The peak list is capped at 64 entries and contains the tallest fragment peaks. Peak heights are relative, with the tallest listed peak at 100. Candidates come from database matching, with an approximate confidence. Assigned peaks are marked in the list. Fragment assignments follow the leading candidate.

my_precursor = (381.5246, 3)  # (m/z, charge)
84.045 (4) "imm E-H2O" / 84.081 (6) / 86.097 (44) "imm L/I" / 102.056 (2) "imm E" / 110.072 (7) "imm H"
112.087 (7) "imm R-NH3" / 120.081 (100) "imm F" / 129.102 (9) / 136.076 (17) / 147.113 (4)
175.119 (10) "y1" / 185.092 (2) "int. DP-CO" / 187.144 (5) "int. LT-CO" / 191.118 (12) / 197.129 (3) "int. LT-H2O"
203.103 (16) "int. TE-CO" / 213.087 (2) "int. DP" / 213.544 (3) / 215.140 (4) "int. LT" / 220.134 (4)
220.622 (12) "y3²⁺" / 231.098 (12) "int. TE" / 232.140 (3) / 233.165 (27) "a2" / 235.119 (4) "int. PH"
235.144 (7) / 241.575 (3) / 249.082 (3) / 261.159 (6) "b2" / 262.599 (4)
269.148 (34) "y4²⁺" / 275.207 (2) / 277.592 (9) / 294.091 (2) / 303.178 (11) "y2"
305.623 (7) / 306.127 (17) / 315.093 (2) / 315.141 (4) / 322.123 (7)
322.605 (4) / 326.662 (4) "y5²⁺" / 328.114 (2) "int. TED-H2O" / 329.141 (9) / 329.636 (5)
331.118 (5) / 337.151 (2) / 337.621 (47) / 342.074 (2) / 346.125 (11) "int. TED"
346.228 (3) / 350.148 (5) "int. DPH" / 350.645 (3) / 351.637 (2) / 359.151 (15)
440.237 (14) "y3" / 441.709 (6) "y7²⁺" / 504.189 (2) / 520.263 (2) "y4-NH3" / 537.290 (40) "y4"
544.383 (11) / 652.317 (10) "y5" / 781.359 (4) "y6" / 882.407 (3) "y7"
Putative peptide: FLTEDPHQR [confident]
Modifications: none
Molecular formula: C50H75N15O16
Matched intensity: 63%
Bonds covered: 7 of 8
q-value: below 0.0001
Order not shown by the fragments: F1-L2

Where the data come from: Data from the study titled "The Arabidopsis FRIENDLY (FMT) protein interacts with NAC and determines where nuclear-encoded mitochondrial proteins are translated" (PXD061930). The material is from Arabidopsis thaliana. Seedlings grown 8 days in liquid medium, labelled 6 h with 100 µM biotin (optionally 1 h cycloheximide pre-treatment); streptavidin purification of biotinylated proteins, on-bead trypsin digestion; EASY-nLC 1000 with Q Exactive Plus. Sample details: material: seedlings; time: 8 days growth, 6 h biotin labelling; medium: liquid medium; extract: streptavidin-purified biotinylated proteins, on-bead trypsin digest. Digest: trypsin. The instrument in this experiment was Q Exactive Plus.